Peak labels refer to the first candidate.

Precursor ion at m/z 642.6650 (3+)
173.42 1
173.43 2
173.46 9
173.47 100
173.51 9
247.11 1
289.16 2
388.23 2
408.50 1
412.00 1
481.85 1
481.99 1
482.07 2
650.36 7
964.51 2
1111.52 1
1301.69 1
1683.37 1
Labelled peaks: [(289.16, "y3 +GGR"), (388.23, "y4 +V"), (650.36, "y6 +YV"), (964.51, "y9 +NSI"), (247.11, "a2")]
Interpretation: C[Carboxymethyl]LFGLGEALNSIYVVGGR (low)
Precursor neutral mass: 1924.973 Da

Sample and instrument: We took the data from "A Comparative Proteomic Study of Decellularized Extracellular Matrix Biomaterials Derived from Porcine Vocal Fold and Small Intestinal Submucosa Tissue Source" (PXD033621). In terms of species, the sample is from Sus scrofa. The enzyme used for digestion was trypsin. The data come from Orbitrap Fusion.